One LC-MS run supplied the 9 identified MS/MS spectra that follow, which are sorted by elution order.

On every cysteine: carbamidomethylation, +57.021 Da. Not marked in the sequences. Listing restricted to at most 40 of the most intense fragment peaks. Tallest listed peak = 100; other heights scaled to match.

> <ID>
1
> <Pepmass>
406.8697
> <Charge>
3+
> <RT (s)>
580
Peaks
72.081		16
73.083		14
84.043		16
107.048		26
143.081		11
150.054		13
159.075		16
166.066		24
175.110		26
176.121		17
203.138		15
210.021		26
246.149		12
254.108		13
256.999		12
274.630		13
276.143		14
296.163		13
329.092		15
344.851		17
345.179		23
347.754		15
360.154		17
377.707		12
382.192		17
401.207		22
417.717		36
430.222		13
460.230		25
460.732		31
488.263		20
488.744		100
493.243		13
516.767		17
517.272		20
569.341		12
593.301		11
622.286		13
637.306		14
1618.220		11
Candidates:
* DALHQGGVEHR, probability 90%
Intensity explained: 22%
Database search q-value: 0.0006
Precursor neutral mass: 1217.587 Da
Residues the ladder does not order: D1-A2, H4-G6, G7-R11
Peak annotations:
m/z 72.081: V immonium
m/z 84.043: E-H2O immonium
m/z 159.075: a2
m/z 274.630: b5-NH3^2
m/z 344.851: y9^3
m/z 460.230: y8^2
m/z 516.767: y9^2
m/z 517.272: y9^2 M+1
m/z 622.286: b6
m/z 637.306: y6-NH3

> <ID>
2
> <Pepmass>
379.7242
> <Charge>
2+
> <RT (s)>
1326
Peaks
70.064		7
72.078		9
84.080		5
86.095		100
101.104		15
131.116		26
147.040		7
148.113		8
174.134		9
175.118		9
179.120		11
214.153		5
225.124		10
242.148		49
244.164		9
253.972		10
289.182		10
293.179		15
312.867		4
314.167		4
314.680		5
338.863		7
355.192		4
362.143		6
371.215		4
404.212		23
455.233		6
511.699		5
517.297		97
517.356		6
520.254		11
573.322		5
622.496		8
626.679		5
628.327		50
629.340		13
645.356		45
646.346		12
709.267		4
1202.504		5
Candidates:
* IQIDAAK, probability 95%
Intensity explained: 62%
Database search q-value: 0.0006
Precursor neutral mass: 757.434 Da
Residues the ladder does not order: A5-K7
Peak annotations:
m/z 84.080: K-NH3 immonium
m/z 86.095: L/I immonium
m/z 214.153: a2
m/z 225.124: b2-NH3
m/z 242.148: b2
m/z 289.182: y3
m/z 371.215: parent-NH3^2
m/z 404.212: y4
m/z 517.297: y5
m/z 628.327: y6-NH3
m/z 645.356: y6

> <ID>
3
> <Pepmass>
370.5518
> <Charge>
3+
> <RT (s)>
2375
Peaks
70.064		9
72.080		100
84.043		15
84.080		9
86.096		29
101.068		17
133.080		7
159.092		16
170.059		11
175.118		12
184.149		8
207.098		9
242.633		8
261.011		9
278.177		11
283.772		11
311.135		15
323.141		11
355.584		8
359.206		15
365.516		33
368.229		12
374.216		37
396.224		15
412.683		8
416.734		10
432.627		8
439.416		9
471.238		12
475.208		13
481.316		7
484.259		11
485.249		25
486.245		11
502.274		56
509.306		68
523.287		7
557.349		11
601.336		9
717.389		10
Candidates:
* LPANLVQAQR, probability 99%
Intensity explained: 58%
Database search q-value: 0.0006
Precursor neutral mass: 1108.634 Da
Residues the ladder does not order: L1-N4, A8-Q9
Peak annotations:
m/z 70.064: P immonium
m/z 72.080: V immonium
m/z 84.043: Q-NH3 immonium
m/z 86.096: L/I immonium
m/z 175.118: y1
m/z 368.229: a4
m/z 374.216: y3
m/z 396.224: b4
m/z 481.316: a5
m/z 484.259: y4-H2O
m/z 485.249: y4-NH3
m/z 502.274: y4
m/z 509.306: b5
m/z 601.336: y5

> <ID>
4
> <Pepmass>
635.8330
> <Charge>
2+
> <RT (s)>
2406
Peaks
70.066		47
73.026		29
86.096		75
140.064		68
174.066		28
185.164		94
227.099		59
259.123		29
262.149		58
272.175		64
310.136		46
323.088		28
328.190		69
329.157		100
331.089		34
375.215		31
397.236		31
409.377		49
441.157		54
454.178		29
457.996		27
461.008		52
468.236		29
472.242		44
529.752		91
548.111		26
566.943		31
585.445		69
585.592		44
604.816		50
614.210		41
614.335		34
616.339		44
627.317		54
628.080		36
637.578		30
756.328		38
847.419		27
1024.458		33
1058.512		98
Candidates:
* IVDPETGSSLPR, probability 90%
Intensity explained: 35%
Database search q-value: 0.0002
Precursor neutral mass: 1269.651 Da
Residues the ladder does not order: I1-V2, P4-T6, G7-L10, P11-R12
Peak annotations:
m/z 70.066: P immonium
m/z 86.096: L/I immonium
m/z 185.164: a2
m/z 272.175: y2
m/z 328.190: b3
m/z 472.242: y9^2
m/z 529.752: y10^2
m/z 616.339: y6
m/z 627.317: parent-NH3^2
m/z 1058.512: y10

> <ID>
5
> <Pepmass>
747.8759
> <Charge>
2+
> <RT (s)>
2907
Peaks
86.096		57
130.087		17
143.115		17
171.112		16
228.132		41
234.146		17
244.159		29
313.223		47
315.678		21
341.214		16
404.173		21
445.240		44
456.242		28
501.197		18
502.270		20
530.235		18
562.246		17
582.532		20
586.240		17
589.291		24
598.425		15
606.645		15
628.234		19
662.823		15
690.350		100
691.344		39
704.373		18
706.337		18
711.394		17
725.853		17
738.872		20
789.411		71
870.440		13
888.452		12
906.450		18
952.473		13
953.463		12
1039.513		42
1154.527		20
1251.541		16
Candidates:
* LGGLDSYVTGSPNSK, probability 99%
Intensity explained: 66%
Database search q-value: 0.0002
Precursor neutral mass: 1493.737 Da
Residues the ladder does not order: G10-S11, P12-N13, S14-K15
Peak annotations:
m/z 86.096: L/I immonium
m/z 130.087: y1-NH3
m/z 171.112: b2
m/z 228.132: b3
m/z 234.146: y2
m/z 313.223: a4
m/z 341.214: b4
m/z 445.240: y4
m/z 456.242: b5
m/z 589.291: y6
m/z 662.823: y13^2
m/z 690.350: y7
m/z 691.344: y14^2
m/z 706.337: b7
m/z 738.872: parent-H2O^2
m/z 789.411: y8
m/z 888.452: b9-H2O
m/z 906.450: b9
m/z 952.473: y9
m/z 1039.513: y10
m/z 1154.527: y11

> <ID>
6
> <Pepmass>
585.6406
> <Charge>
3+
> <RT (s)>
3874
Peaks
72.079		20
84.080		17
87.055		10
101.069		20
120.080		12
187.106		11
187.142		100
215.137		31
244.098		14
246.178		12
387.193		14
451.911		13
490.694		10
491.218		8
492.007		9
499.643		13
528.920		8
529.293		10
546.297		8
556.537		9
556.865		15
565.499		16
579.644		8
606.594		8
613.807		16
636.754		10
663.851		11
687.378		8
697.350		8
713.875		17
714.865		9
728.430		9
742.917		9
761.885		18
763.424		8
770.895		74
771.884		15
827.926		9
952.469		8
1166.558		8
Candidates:
* TLNTVWAQHLSEEVK, probability 90%
Intensity explained: 55%
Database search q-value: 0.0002
Precursor neutral mass: 1753.900 Da
Residues the ladder does not order: T1-L2, T4-V5, W6-E13, V14-K15
Peak annotations:
m/z 72.079: V immonium
m/z 84.080: K-NH3 immonium
m/z 87.055: N immonium
m/z 187.142: a2
m/z 215.137: b2
m/z 246.178: y2
m/z 529.293: b5
m/z 579.644: parent-H2O^3
m/z 613.807: y10^2
m/z 697.350: b6-H2O
m/z 713.875: y12^2
m/z 761.885: y13-H2O^2
m/z 770.895: y13^2
m/z 952.469: y8-NH3

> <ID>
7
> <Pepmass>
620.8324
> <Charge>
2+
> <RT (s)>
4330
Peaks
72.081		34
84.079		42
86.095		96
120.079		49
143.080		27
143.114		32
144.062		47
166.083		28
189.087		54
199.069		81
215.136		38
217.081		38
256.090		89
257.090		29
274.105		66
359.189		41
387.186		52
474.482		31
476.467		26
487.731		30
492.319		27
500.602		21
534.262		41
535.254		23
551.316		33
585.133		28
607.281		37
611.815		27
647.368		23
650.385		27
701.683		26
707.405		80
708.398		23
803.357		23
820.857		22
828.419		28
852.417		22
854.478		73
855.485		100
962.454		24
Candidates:
* DTGLFGVYAVAK, probability 99%
Intensity explained: 52%
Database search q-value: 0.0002
Precursor neutral mass: 1239.650 Da
Residues the ladder does not order: D1-T2, Y8-K12
Peak annotations:
m/z 72.081: V immonium
m/z 86.095: L/I immonium
m/z 120.079: F immonium
m/z 189.087: a2
m/z 199.069: b2-H2O
m/z 217.081: b2
m/z 256.090: b3-H2O
m/z 274.105: b3
m/z 359.189: a4
m/z 387.186: b4
m/z 534.262: b5
m/z 551.316: y5
m/z 650.385: y6
m/z 707.405: y7
m/z 854.478: y8

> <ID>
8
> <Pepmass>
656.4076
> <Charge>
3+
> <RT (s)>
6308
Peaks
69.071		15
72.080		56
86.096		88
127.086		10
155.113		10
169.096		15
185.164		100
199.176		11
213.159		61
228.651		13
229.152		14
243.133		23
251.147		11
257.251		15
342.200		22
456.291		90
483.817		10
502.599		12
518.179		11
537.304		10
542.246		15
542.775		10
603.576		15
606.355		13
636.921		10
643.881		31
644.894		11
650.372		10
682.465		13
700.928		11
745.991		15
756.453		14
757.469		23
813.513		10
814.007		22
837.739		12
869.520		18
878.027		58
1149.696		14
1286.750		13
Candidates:
* LVELLLHPSPSVLIPALR, probability 90%
Intensity explained: 69%
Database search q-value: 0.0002
Precursor neutral mass: 1966.201 Da
Residues the ladder does not order: L1-V2, P8-V12, P15-R18
Peak annotations:
m/z 72.080: V immonium
m/z 86.096: L/I immonium
m/z 169.096: internal-PA
m/z 185.164: a2
m/z 213.159: b2
m/z 228.651: y4^2
m/z 243.133: internal-EL
m/z 251.147: internal-LH
m/z 342.200: b3
m/z 456.291: y4
m/z 643.881: y12^2
m/z 682.465: y6
m/z 756.453: b14^2
m/z 813.513: y15^2
m/z 869.520: y16-NH3^2
m/z 878.027: y16^2
m/z 1149.696: y11
m/z 1286.750: y12

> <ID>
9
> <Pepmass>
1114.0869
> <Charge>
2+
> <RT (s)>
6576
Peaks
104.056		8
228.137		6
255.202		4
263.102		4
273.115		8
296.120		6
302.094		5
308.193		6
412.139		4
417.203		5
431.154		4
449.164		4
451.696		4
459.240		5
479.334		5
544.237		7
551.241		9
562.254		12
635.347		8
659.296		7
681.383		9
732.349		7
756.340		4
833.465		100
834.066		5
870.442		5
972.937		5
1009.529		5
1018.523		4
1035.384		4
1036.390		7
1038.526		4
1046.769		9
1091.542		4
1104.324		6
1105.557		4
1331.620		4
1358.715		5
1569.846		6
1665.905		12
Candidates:
* FDEGLPPILTALEVQDNSIR, probability 90%
Intensity explained: 55%
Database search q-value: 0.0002
Precursor neutral mass: 2226.159 Da
Residues the ladder does not order: F1-D2, E3-G4, L9-V14, Q15-R20
Peak annotations:
m/z 263.102: b2
m/z 302.094: internal-DEG
m/z 308.193: internal-LPP
m/z 431.154: b4-H2O
m/z 449.164: b4
m/z 544.237: b5-H2O
m/z 562.254: b5
m/z 659.296: b6
m/z 732.349: y6
m/z 756.340: b7
m/z 833.465: y15^2
m/z 1105.557: parent-NH3^2
m/z 1358.715: y12
m/z 1665.905: y15

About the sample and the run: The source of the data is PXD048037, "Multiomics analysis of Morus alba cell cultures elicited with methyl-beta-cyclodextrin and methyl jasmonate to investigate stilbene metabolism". This one is from Morus alba. Sample details: material: suspension culture cells; extract: total protein, phenol extraction, tryptic digest. Protease for the digest: trypsin. The instrument was 6550 iFunnel Q-TOF LC/MS, and the fragmentation method was CID.